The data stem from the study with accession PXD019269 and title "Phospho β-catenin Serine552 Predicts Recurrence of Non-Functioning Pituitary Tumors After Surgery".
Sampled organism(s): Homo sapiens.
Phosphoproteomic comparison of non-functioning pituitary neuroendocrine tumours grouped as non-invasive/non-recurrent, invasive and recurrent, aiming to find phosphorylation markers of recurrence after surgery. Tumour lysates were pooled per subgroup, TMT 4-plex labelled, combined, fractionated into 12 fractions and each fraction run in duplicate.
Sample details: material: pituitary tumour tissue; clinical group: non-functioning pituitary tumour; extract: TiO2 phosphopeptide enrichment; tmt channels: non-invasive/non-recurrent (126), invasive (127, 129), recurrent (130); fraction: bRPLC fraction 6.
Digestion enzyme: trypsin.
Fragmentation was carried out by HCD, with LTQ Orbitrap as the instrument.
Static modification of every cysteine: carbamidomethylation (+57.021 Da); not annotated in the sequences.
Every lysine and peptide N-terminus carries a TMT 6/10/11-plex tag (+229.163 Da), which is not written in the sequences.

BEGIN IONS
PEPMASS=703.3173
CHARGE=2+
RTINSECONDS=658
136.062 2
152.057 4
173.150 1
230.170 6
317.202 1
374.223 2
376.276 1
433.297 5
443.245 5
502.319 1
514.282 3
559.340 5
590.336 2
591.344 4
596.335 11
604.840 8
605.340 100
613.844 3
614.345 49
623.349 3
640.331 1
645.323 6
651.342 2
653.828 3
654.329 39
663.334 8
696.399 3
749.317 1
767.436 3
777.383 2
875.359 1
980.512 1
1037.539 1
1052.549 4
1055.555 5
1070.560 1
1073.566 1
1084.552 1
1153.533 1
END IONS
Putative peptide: SGS[Phospho]AHGS[Phospho]GK
Probability correct: 99%
Other possibilities: none found
Elemental formula: C46[13C]8H92N14[15N]2O23P2
Theoretical neutral mass: 1404.6206 Da
Share of listed intensity explained: 26%
Protein match: Transformer-2 protein homolog beta (TRA2B, P62995)
Location: 20-28
Measured neutral mass: 1404.620 Da
Marked peaks: y1 (376.28), y2 (433.30), b1 (317.20), b2 (374.22), b5 (749.32), y3-H3PO4 (502.32), y4-H3PO4 (559.34), y5-H3PO4 (696.40), y6-H3PO4 (767.44), b3-H3PO4 (443.25), b4-H3PO4 (514.28), b5-H3PO4 (651.34), b7-H3PO4 (875.36), prec-H3PO4^2 (654.33), whole tag (230.17)